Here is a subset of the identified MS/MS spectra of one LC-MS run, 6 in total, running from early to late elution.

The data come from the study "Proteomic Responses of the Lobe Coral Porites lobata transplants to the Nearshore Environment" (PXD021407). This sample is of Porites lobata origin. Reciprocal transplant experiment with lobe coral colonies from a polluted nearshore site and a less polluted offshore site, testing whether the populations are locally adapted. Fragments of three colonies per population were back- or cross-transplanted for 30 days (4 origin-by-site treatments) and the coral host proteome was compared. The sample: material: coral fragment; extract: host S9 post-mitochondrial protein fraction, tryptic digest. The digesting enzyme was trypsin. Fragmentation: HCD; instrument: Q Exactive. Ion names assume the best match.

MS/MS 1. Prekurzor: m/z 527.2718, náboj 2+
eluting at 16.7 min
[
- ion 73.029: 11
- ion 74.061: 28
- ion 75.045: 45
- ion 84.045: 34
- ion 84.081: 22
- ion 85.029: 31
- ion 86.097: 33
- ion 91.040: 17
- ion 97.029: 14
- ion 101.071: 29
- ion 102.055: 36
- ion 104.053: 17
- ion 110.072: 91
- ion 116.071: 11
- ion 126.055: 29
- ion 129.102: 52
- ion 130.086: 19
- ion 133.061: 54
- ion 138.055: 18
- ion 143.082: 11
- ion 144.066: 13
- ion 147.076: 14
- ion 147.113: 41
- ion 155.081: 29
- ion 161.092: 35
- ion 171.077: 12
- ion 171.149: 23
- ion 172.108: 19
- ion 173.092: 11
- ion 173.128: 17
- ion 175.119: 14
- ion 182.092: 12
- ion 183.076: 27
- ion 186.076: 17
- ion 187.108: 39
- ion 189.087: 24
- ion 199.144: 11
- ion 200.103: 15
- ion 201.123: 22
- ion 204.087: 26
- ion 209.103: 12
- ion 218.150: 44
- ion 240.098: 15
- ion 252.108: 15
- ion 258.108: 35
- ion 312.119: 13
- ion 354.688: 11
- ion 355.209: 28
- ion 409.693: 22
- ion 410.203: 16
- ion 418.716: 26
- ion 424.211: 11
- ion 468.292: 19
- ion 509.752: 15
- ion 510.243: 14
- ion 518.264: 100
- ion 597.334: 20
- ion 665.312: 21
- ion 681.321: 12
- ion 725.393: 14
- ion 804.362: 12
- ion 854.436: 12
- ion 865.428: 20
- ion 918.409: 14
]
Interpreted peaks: 147.113: y1 +K; 218.150: y2 +A; 355.209: y3 +H; 468.292: y4 +L; 597.334: y5 +E; 725.393: y6 +Q; 854.436: y7 +E; 200.103: b2 +QA; 129.102: y1-H2O; 130.086: y1-NH3; 201.123: y2-NH3; 354.688: y6-NH3^2; 418.716: y7-H2O^2; 182.092: b2-H2O; 183.076: b2-NH3; 312.119: b3-NH3; 681.321: b6-H2O; 409.693: b7-H2O^2; 101.071: a1; 172.108: a2; 518.264: precursor-H2O^2; 209.103: internal-HA; 240.098: internal-EQ-H2O; 258.108: internal-EQ; 84.045: E-H2O immonium; 84.081: K-NH3 immonium; 86.097: L/I immonium; 102.055: E immonium; 110.072: H immonium
Candidate sequences:
#1 QAEQELHAK 99%
Monoisotopic mass: 1052.5251 Da
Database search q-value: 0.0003
Organism: Porites lobata
Stretches of unproven order: Q1-A2

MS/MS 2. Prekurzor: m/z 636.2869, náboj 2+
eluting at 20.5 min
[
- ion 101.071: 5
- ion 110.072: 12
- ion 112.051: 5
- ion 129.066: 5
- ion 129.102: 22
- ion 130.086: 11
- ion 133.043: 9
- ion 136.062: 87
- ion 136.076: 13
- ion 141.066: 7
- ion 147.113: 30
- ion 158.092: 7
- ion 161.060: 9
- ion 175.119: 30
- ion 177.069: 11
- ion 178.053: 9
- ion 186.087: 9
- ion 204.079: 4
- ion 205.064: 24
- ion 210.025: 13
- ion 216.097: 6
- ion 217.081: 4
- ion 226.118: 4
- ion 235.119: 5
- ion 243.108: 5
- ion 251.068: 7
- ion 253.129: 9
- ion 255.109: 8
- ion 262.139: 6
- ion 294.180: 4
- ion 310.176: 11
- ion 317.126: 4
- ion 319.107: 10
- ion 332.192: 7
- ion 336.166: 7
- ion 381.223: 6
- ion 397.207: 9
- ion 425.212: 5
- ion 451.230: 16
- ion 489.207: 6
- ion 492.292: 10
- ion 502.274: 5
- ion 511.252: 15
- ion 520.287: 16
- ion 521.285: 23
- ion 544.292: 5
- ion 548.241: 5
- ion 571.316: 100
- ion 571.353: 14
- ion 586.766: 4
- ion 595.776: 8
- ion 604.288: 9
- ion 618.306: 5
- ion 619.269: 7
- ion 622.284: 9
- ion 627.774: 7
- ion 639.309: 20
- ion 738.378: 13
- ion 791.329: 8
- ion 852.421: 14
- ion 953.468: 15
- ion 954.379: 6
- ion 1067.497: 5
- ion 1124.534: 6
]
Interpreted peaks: 147.113: y1 +K; 310.176: y2 +Y; 397.207: y3 +S; 511.252: y4 +N; 639.309: y5 +Q; 738.378: y6 +V; 852.421: y7 +N; 953.468: y8 +T; 1124.534: y10 +GN; 205.064: b2 +M[Oxidation]G; 319.107: b3 +N; 129.102: y1-H2O; 130.086: y1-NH3; 622.284: y5-NH3; 141.066: b2-CH4SO; 255.109: b3-CH4SO; 177.069: a2; 604.288: precursor-CH4SO^2; 627.774: precursor-NH3^2; 101.071: Q immonium; 136.076: Y immonium
Candidate sequences:
#1 M[Oxidation]GNTNVQNSYK 99%
Monoisotopic mass: 1270.5612 Da
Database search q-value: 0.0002
Organism: Porites lobata
Stretches of unproven order: none

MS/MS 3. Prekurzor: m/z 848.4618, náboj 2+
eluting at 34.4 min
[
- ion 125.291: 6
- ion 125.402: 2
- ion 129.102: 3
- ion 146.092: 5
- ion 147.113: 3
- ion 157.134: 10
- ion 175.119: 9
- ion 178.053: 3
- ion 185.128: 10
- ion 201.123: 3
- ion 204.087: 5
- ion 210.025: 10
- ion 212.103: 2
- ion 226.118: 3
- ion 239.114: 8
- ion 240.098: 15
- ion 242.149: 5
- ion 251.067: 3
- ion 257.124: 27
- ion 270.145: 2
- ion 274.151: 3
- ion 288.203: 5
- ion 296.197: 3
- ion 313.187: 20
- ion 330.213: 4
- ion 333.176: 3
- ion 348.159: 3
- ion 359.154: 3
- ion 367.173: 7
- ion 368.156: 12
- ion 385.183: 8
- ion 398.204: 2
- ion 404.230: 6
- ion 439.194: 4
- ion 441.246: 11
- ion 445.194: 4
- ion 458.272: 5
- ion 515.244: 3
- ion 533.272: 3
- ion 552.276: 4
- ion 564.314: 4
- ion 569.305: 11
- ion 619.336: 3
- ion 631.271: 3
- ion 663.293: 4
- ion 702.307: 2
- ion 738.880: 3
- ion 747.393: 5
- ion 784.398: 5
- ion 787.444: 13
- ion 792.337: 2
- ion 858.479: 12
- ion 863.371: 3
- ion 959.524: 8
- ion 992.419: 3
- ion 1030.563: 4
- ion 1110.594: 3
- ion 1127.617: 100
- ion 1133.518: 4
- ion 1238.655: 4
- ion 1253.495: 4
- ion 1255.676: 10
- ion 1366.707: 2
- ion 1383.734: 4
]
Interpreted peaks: 175.119: y1 +R; 288.203: y2 +I; 787.444: y7; 858.479: y8 +A; 959.524: y9 +T; 1030.563: y10 +A; 1127.617: y11 +P; 564.314: y11^2; 1255.676: y12 +Q; 1383.734: y13 +Q; 185.128: b2 +AI; 313.187: b3 +Q; 441.246: b4 +Q; 569.305: b5 +Q; 1110.594: y11-NH3; 1238.655: y12-NH3; 619.336: y12-H2O^2; 1366.707: y13-NH3; 747.393: y14-H2O^2; 552.276: b5-NH3; 157.134: a2; 226.118: internal-QP; 242.149: internal-IQ; 257.124: internal-QQ; 270.145: internal-PAT; 385.183: internal-QQQ; 398.204: internal-QPAT
Candidate sequences:
#1 AIQQQPATAGNTQVIR 99%
Monoisotopic mass: 1694.9064 Da
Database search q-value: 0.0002
Organism: Porites lobata
Stretches of unproven order: A1-I2, G10-V14

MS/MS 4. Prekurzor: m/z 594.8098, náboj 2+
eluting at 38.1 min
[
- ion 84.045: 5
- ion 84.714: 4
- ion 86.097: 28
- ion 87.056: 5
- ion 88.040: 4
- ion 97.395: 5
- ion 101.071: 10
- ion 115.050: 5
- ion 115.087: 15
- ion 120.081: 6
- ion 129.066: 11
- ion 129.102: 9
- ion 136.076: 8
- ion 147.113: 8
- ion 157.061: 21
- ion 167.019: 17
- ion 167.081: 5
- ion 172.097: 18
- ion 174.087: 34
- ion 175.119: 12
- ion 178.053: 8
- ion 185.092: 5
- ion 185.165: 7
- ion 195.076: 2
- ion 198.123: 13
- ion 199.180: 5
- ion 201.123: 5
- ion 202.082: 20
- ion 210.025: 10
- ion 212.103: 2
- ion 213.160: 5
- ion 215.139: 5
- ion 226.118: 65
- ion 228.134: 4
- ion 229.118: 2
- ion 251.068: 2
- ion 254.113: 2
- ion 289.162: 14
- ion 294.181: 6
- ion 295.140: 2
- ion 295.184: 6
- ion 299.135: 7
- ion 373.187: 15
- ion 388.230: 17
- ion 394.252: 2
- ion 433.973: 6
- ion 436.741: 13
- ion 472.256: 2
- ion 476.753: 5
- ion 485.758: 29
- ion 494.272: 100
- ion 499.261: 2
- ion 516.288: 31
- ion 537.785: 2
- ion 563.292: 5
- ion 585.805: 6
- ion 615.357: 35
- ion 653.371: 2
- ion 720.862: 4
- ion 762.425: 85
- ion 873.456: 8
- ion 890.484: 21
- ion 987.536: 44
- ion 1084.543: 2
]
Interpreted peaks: 175.119: y1 +R; 289.162: y2 +N; 388.230: y3 +V; 516.288: y4 +Q; 615.357: y5 +V; 762.425: y6 +F; 890.484: y7 +Q; 987.536: y8 +P; 494.272: y8^2; 537.785: y9^2 +S; 202.082: b2 +NS; 299.135: b3 +P; 499.261: y4-NH3; 873.456: y7-NH3; 485.758: y8-NH3^2; 87.056: a1; 174.087: a2; 585.805: precursor-H2O^2; 167.081: internal-SP-H2O; 185.092: internal-SP; 198.123: internal-PQ-CO; 226.118: internal-PQ; 228.134: internal-VQ; 373.187: internal-PQF; 472.256: internal-PQFV; 84.045: Q-NH3 immonium; 101.071: Q immonium; 120.081: F immonium
Candidate sequences:
#1 NSPQFVQVNR 99%
Monoisotopic mass: 1187.6047 Da
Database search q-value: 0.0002
Stretches of unproven order: none

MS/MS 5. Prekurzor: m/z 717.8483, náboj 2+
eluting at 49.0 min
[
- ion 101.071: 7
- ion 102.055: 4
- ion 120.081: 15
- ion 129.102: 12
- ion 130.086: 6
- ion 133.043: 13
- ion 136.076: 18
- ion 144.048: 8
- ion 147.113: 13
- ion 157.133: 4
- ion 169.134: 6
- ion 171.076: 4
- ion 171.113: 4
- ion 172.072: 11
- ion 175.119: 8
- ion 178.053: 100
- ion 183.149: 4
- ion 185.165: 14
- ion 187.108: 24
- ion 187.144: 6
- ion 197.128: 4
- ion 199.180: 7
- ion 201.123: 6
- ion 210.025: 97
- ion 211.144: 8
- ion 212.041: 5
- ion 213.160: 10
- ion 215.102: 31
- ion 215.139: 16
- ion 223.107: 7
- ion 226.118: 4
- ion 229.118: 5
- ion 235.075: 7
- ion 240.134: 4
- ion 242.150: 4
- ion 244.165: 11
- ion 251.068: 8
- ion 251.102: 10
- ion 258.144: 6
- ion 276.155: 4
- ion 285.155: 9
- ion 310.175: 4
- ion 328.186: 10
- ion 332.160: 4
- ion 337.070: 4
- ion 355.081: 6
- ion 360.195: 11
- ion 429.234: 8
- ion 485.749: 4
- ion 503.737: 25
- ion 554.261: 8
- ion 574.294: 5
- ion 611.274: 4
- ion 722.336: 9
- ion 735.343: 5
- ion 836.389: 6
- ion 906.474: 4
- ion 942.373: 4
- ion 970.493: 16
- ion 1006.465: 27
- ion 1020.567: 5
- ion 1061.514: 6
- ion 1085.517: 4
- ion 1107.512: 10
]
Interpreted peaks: 147.113: y1 +K; 244.165: y2 +P; 1006.465: y8; 503.737: y8^2; 1107.512: y9 +T; 554.261: y9^2; 215.102: b2 +DV; 328.186: b3 +I; 429.234: b4 +T; 129.102: y1-H2O; 130.086: y1-NH3; 310.175: b3-H2O; 187.108: a2; 101.071: Q immonium; 102.055: E immonium; 120.081: F immonium; 133.043: C(cam) immonium
Candidate sequences:
#1 DVITPC[Carbamidomethyl]QETFPK 90%
Monoisotopic mass: 1433.6861 Da
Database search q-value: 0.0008
Organism: Porites lobata
Stretches of unproven order: D1-V2, P5-F10

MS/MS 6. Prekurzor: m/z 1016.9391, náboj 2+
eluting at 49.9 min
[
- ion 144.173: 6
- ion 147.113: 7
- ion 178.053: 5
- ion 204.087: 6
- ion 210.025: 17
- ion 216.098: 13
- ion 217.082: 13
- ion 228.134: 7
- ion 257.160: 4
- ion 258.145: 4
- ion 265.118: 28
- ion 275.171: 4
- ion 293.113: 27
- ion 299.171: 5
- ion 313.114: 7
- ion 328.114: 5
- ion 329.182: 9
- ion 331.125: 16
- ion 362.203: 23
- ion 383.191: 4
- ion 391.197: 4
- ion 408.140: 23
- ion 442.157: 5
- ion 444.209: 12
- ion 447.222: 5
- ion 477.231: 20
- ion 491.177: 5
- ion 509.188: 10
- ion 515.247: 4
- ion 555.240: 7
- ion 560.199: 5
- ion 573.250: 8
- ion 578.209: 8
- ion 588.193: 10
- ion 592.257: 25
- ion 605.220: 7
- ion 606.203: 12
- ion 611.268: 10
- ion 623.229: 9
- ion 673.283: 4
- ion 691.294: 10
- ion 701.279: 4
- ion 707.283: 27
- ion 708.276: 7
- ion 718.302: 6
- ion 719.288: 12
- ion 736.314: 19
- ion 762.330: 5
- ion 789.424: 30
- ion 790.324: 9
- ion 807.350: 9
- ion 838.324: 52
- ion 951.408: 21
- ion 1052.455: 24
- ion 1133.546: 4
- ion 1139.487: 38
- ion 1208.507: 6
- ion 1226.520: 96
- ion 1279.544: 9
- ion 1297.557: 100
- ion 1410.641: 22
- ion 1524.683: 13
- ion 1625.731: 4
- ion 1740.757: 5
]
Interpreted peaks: 147.113: y1 +K; 275.171: y2 +Q; 362.203: y3 +S; 477.231: y4 +D; 592.257: y5 +D; 707.283: y6 +D; 838.324: y7 +M; 951.408: y8 +I; 1052.455: y9 +T; 1139.487: y10 +S; 1226.520: y11 +S; 1297.557: y12 +A; 1410.641: y13 +L; 1524.683: y14 +N; 1625.731: y15 +T; 1740.757: y16 +D; 293.113: b2 +YE; 408.140: b3 +D; 509.188: b4 +T; 623.229: b5 +N; 736.314: b6 +L; 807.350: b7 +A; 257.160: y2-H2O; 258.145: y2-NH3; 1208.507: y11-H2O; 1279.544: y12-H2O; 491.177: b4-H2O; 605.220: b5-H2O; 606.203: b5-NH3; 718.302: b6-H2O; 719.288: b6-NH3; 790.324: b7-NH3; 265.118: a2; 216.098: internal-TN; 217.082: internal-DT; 228.134: internal-NL; 299.171: internal-NLA; 313.114: internal-DTN-H2O; 329.182: internal-TNL; 331.125: internal-DTN; 444.209: internal-DTNL
Candidate sequences:
#1 YEDTNLASSTIMDDDSQK 99%
Monoisotopic mass: 2031.8579 Da
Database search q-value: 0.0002
Organism: Porites lobata
Stretches of unproven order: Y1-E2